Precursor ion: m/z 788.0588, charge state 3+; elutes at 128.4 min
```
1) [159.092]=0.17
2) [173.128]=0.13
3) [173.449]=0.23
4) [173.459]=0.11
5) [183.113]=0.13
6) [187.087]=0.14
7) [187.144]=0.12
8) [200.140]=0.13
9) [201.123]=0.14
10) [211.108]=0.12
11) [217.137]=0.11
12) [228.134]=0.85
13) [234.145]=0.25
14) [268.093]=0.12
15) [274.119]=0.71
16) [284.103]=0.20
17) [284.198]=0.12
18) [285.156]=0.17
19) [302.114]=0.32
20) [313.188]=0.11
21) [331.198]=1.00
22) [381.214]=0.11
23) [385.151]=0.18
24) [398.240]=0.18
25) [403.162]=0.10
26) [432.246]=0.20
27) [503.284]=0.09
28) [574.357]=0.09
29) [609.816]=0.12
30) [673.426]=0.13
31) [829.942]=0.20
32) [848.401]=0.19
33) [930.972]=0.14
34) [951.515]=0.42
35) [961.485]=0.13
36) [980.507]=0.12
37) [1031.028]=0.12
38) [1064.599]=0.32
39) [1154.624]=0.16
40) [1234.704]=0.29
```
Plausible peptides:
1. DWTVSDLREWLLSEEATPSK (confidence 99%)
PTMs: none
From protein: Ethanolamine ammonia-lyase large subunit (eutB, D5RF38)
Position in protein: 66-85
Taxon: Fusobacterium nucleatum
Observed mass: 2361.155 Da
Assigned peaks: 159.092 = W immonium | 173.128 = int(TV-CO) | 183.113 = int(TV-H2O) | 201.123 = int(TV) | 234.145 = y_2 | 274.119 = a_2 | 284.103 = b_2-H2O | 302.114 = b_2 | 313.188 = y_3-H2O | 331.198 = y_3 | 385.151 = b_3-H2O | 403.162 = b_3 | 432.246 = y_4 | 503.284 = y_5 | 829.942 = y_14 2+ | 848.401 = y_8 | 930.972 = y_16 2+ | 961.485 = y_9 | 980.507 = y_17 2+ | 1031.028 = y_18 2+
Another precursor seems to contribute: INIGLLYDVNSILK/2 at m/z 787.96, with 228.134 = b_2 | 398.240 = b_4 | 574.357 = y_5 | 673.426 = y_6 | 951.515 = y_8 | 1064.599 = y_9 | 1234.704 = y_11

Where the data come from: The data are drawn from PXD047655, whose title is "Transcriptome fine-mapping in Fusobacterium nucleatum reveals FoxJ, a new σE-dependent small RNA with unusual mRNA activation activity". Sample from Fusobacterium nucleatum subsp. nucleatum ATCC 23726. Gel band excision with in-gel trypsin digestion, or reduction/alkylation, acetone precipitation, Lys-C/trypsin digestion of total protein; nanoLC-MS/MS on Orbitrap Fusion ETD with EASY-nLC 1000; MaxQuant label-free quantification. Sample details: strain: ATCC 23726; material: cells; genome: NZ_CP028109.1. The protease used was trypsin. Fragment spectra were generated by HCD and measured on Orbitrap Fusion.